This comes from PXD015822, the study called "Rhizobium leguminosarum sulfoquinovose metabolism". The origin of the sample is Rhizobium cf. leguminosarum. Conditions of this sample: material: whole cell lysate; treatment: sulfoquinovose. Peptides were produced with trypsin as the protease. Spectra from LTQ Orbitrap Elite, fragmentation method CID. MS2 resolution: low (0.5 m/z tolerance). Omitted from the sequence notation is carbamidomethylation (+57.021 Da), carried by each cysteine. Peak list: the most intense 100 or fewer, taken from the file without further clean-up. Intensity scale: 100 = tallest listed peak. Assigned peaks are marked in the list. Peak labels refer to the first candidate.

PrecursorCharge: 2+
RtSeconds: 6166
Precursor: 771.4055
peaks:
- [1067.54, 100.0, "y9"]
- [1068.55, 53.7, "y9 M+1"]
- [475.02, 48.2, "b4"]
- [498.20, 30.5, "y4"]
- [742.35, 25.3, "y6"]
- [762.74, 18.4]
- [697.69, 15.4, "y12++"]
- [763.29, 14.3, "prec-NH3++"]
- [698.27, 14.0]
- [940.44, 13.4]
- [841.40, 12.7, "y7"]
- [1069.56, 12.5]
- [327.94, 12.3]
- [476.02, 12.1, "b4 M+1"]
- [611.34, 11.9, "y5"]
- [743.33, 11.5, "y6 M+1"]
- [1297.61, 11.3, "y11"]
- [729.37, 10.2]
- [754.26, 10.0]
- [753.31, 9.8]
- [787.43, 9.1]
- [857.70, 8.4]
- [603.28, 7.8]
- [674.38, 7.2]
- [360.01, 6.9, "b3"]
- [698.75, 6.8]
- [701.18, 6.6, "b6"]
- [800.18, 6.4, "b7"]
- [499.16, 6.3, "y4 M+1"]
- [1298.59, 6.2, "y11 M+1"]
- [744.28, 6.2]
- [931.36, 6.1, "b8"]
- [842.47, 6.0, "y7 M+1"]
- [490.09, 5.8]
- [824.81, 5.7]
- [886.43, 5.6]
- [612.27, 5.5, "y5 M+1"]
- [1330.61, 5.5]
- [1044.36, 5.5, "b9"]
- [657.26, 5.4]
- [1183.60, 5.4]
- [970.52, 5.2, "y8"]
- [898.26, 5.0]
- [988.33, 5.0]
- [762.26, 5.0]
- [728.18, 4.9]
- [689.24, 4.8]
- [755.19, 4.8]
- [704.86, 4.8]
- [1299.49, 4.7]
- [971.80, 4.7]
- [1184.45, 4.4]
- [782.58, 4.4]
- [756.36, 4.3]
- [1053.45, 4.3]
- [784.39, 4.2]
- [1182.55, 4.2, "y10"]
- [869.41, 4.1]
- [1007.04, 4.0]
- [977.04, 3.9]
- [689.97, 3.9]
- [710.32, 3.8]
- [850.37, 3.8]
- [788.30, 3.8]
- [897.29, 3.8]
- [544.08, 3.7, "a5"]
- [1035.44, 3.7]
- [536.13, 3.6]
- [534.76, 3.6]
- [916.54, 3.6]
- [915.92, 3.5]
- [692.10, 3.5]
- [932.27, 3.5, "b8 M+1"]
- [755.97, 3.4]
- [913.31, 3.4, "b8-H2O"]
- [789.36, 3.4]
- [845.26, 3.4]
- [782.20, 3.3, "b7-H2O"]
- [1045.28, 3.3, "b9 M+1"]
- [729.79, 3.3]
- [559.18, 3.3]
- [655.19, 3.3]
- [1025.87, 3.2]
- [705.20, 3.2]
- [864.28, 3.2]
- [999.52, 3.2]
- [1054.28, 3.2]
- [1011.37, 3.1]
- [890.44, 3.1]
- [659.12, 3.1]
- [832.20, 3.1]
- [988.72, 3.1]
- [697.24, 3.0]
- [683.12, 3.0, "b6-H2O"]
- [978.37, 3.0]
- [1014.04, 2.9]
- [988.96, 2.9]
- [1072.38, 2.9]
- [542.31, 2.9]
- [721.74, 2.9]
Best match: FPDDPEVMLPILR (confident)
Modified residues: none
Elemental formula: C71H112N16O20S
Observed mass: 1540.796 Da
Order not fixed by the main ion series: P10-R13